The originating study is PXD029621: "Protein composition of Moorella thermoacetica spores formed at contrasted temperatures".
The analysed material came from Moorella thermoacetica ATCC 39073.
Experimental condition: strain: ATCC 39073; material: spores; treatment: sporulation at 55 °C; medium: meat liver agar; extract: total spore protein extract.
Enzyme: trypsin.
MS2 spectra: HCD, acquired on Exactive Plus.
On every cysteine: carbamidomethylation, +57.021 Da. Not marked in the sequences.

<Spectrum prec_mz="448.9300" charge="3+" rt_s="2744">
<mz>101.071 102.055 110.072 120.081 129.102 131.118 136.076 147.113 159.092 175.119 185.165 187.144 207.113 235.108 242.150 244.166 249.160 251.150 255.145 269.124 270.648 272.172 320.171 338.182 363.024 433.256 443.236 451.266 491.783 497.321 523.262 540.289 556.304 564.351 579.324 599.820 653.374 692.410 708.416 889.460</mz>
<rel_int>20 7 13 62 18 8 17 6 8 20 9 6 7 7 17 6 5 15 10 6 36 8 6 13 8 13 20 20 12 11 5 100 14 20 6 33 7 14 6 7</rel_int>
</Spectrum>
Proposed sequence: IHSIIQLPGNPR
Conf.: 99%
Chemical formula: C60H101N19O16
Precursor error: +0.6 ppm
Intensity explained: 58%
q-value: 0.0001
Residues whose order the peaks leave open: I1-H2, G9-N10
Matched peaks: [(175.119, "y1"), (272.172, "y2"), (443.236, "y4"), (540.289, "y5"), (270.648, "y5²⁺"), (653.374, "y6"), (251.150, "b2"), (338.182, "b3"), (451.266, "b4"), (564.351, "b5"), (692.410, "b6"), (255.145, "y2-NH3"), (523.262, "y5-NH3"), (320.171, "b3-H2O"), (433.256, "b4-H2O"), (242.150, "int. IQ"), (269.124, "int. PGN"), (101.071, "imm Q"), (110.072, "imm H")]